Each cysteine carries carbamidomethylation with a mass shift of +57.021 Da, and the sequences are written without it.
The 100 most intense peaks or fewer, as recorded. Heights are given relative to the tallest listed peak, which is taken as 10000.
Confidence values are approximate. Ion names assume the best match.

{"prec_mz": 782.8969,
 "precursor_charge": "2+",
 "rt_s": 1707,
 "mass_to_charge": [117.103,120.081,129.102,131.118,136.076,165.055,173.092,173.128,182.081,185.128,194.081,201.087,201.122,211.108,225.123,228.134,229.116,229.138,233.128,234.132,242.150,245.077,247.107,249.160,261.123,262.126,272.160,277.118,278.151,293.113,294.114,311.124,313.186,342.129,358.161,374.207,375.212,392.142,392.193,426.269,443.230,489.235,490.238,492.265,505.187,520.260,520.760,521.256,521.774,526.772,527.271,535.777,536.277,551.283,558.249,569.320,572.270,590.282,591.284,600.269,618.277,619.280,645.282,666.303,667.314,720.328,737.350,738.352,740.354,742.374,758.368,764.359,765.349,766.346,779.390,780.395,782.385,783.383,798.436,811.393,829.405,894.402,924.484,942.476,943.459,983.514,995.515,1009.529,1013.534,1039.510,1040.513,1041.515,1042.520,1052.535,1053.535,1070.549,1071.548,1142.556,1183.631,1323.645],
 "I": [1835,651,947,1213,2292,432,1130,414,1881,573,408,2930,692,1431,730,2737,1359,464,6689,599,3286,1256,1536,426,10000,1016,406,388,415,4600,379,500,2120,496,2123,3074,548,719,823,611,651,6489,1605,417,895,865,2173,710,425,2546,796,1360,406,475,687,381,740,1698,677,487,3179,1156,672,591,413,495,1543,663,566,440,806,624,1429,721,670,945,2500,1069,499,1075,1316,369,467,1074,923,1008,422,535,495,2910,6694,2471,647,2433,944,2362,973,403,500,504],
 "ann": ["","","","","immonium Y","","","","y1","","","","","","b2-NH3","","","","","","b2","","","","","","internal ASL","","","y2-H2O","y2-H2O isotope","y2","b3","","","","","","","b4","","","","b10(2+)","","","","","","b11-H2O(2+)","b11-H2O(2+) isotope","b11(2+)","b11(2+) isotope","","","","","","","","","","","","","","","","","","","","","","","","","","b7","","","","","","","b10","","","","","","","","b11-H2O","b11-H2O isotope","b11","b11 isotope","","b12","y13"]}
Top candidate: LQALKEDGGASLAEY 0.99
Mods: none | Elemental formula: C68H109N17O25 | Monoisotopic mass: 1563.7781 Da | Mass error: +0.8 ppm | Explained intensity: 23% | Backbone bonds with an ion: 9 of 14 | Source protein: Apolipoprotein A-I (APOA1, A0A452S0P0) | Residues: 201-215 | Neutral mass: 1563.779 Da | Termini: one end was not made by the enzyme

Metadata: The analysed material came from Ursus arctos arctos. Sample details: material: blood plasma (EDTA); extract: 50K MWCO filter permeate. Proteins were digested with trypsin. Instrument: Q Exactive HF (fragmentation by HCD).